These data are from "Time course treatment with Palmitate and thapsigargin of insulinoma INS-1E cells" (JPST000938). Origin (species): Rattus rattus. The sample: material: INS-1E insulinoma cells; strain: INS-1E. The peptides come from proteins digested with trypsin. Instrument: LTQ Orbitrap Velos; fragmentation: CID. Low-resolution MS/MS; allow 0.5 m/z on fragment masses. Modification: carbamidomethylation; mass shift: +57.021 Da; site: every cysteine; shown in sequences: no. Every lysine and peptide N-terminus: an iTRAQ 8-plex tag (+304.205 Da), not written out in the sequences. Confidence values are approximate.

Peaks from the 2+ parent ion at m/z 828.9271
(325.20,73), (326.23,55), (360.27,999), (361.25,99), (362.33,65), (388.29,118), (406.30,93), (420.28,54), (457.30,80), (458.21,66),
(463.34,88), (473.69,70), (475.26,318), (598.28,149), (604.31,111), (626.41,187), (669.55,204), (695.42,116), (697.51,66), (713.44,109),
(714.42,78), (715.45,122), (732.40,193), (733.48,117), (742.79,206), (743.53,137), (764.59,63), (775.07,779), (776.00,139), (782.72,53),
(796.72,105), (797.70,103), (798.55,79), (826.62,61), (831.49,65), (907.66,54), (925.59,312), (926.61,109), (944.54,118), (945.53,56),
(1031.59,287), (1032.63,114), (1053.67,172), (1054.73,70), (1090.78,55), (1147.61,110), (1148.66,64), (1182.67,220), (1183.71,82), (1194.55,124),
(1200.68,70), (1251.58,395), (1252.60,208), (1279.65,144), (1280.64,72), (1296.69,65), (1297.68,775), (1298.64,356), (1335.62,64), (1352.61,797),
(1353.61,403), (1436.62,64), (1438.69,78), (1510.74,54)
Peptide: TGYSLVQEN(deam)GQR [98%]
Modified residues: deamidation on N9; Elemental formula: C63[13C]7H113N20[15N]O25; Monoisotopic mass: 1655.8422 Da; Precursor mass error: -1.5 ppm; Matched intensity: 60%; Bonds covered: 9 of 11; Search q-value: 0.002; Precursor neutral mass: 1655.840 Da; Order taken from the database: G10-R12
Peak labels: y3 (360.27); y4 (475.26); y5 (604.31); y6 (732.40); y7 (831.49); y8 (944.54); y9 (1031.59); y10 (1194.55); y11 (1251.58); b1 (406.30); b2 (463.34); b3 (626.41); b4 (713.44); b5 (826.62); b6 (925.59); b7 (1053.67); b8 (1182.67); b9 (1297.68); y4-H2O (457.30); y6-NH3 (715.45); b4-H2O (695.42); b6-H2O (907.66); b9-H2O (1279.65); a3 or y10^2+ (598.28); y3 isotope (361.25); y6 isotope (733.48); b6 isotope (926.61); y8 isotope (945.53); y9 isotope (1032.63); b7 isotope (1054.73); b8 isotope (1183.71); y11 isotope (1252.60); b9 isotope (1298.64)